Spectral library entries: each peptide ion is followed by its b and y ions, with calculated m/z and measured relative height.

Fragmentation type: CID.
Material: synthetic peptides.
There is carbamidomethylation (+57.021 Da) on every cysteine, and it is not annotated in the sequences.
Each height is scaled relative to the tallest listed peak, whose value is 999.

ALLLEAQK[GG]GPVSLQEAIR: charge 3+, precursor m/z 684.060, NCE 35
288.20 = 60 = y2
298.21 = 180 = b3
308.67 = 10 = y5^2
359.24 = 60 = y3
365.22 = 10 = y6^2
408.73 = 50 = y7^2
411.30 = 100 = b4
488.28 = 150 = y4
491.29 = 20 = b8^2
506.79 = 639 = y9^2
519.80 = 40 = b9^2
535.30 = 839 = y10^2
540.34 = 160 = b5
568.33 = 20 = b10^2
611.38 = 170 = b6
616.34 = 370 = y5
617.86 = 190 = b11^2
656.37 = 330 = y11^2
661.38 = 100 = b12^2
717.92 = 60 = b13^2
720.40 = 120 = y12^2
729.43 = 160 = y6
739.43 = 150 = b7
755.92 = 420 = y13^2
781.95 = 80 = b14^2
816.46 = 450 = y7
820.44 = 999 = y14^2
846.47 = 70 = b15^2
876.98 = 559 = y15^2
881.99 = 120 = b16^2
915.53 = 50 = y8
933.53 = 460 = y16^2
938.53 = 60 = b17^2
981.57 = 310 = b8
1012.58 = 100 = y9
1038.59 = 210 = b9
1069.60 = 100 = y10
1234.72 = 30 = b11

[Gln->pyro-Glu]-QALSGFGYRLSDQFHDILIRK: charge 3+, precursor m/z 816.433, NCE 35
296.16 = 40 = b3
303.21 = 50 = y2
379.25 = 20 = y6^2
383.19 = 140 = b4
416.30 = 80 = y3
440.21 = 80 = b5
447.78 = 140 = y7^2
482.24 = 40 = b9^2
521.31 = 90 = y8^2
529.38 = 190 = y4
538.78 = 40 = b10^2
582.30 = 60 = b11^2
585.34 = 220 = y9^2
587.28 = 60 = b6
639.81 = 30 = b12^2
642.47 = 609 = y5
644.30 = 80 = b7
686.37 = 60 = y11^2
703.84 = 70 = b13^2
742.91 = 120 = y12^2
757.49 = 749 = y6
777.37 = 100 = b14^2
807.37 = 220 = b8
820.97 = 30 = y13^2
845.90 = 120 = b15^2
894.55 = 470 = y7
902.50 = 80 = y14^2
903.42 = 999 = b16^2
931.01 = 500 = y15^2
959.96 = 370 = b17^2
963.47 = 130 = b9
1004.54 = 160 = y16^2
1016.50 = 719 = b18^2
1033.05 = 340 = y17^2
1041.62 = 150 = y8
1073.04 = 60 = b19^2
1076.55 = 330 = b10
1133.11 = 20 = y19^2
1151.09 = 50 = b20^2
1163.58 = 100 = b11
1168.63 = 10 = y20^2
1169.68 = 60 = y9
1278.61 = 689 = b12
1284.71 = 20 = y10
1371.74 = 30 = y11
1406.67 = 200 = b13
1484.82 = 30 = y12
1553.74 = 260 = b14

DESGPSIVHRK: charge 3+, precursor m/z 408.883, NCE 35
245.08 = 150 = b2
332.11 = 10 = b3
389.13 = 20 = b4
418.76 = 30 = y7^2
447.27 = 160 = y8^2
490.79 = 999 = y9^2
539.34 = 40 = y4
539.77 = 50 = b10^2
555.31 = 20 = y10^2

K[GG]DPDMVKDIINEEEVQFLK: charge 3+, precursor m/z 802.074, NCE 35
228.12 = 10 = b3^2
260.20 = 30 = y2
285.63 = 20 = b4^2
317.70 = 20 = y5^2
358.17 = 300 = b2
382.22 = 20 = y6^2
400.68 = 20 = b6^2
407.27 = 100 = y3
446.74 = 30 = y7^2
455.22 = 30 = b3
464.73 = 20 = b7^2
522.24 = 60 = b8^2
535.32 = 120 = y4
568.29 = 60 = y9^2
570.25 = 70 = b4
578.79 = 210 = b9^2
624.83 = 60 = y10^2
634.39 = 150 = y5
635.33 = 310 = b10^2
681.37 = 40 = y11^2
692.35 = 150 = b11^2
701.29 = 90 = b5
738.88 = 110 = y12^2
756.87 = 220 = b12^2
763.43 = 200 = y6
802.93 = 10 = y13^2
821.39 = 80 = b13^2
852.46 = 70 = y14^2
885.91 = 80 = b14^2
892.48 = 280 = y7
917.98 = 220 = y15^2
928.46 = 60 = b7
935.45 = 150 = b15^2
975.50 = 50 = y16^2
999.48 = 180 = b16^2
1021.52 = 240 = y8
1024.02 = 999 = y17^2
1043.48 = 60 = b8
1073.01 = 70 = b17^2
1081.54 = 110 = y18^2
1129.55 = 260 = b18^2
1135.56 = 450 = y9
1156.57 = 110 = b9
1248.65 = 120 = y10
1269.65 = 50 = b10
1361.73 = 30 = y11
1383.69 = 10 = b11
1476.76 = 10 = y12
1512.74 = 20 = b12

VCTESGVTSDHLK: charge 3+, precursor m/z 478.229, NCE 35
147.11 = 10 = y1
199.13 = 10 = y3^2
260.20 = 190 = y2
300.16 = 20 = y5^2
350.68 = 190 = y6^2
361.15 = 20 = b3
397.26 = 20 = y3
400.22 = 60 = y7^2
428.73 = 40 = y8^2
472.25 = 120 = y9^2
490.20 = 10 = b4
512.28 = 40 = y4
536.77 = 60 = y10^2
587.25 = 999 = b11^2
599.31 = 110 = y5
634.25 = 100 = b6
667.31 = 380 = y12^2
700.36 = 220 = y6
733.32 = 30 = b7
943.48 = 30 = y9